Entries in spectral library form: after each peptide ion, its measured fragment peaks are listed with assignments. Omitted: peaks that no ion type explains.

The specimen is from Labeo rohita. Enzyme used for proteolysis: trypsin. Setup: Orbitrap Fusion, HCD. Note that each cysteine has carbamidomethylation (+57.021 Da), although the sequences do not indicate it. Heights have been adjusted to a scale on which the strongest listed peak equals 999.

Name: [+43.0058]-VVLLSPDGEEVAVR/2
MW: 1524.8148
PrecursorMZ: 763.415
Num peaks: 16
102.054 59 imm. E
115.085 64 a1
143.080 191 b1
175.118 135 y1
201.121 84 internal LS
242.148 986 b2
314.205 73 internal LLS
327.237 66 a3
355.231 699 b3
468.315 171 b4
486.241 100 y9++
759.394 175 y7
971.469 999 y9
1058.500 897 y10
1171.582 343 y11
1284.676 105 y12
Conf.: probable

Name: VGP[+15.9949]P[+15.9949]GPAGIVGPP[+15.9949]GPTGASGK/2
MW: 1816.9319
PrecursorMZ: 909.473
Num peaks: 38
129.101 14 a2
143.080 14 internal GP[+15.9949]-CO
147.112 18 y1
157.096 22 b2
171.075 22 internal GP[+15.9949]
204.133 39 y2
270.143 39 b3
284.123 27 internal GP[+15.9949]P[+15.9949]
291.164 65 y3
362.200 15 y4
383.191 16 b4
419.222 34 y5
440.211 25 b5
452.211 26 internal P[+15.9949]P[+15.9949]GPA
509.236 30 internal P[+15.9949]P[+15.9949]GPAG
608.304 30 b7
617.321 30 y7
665.327 18 b8
674.342 20 y8
689.865 18 y16++
718.375 33 y17++
750.405 22 a9
774.899 46 y18++
778.403 115 b9
787.389 53 y9
822.418 32 y19-H2O++
831.422 999 y19++
859.932 172 y20++
877.471 75 b10
884.440 193 y10
934.493 38 b11
941.461 292 y11
1040.528 165 y12
1153.611 27 y13
1210.630 67 y14
1378.721 40 y16
1435.738 23 y17
1548.786 64 y18
Conf.: probable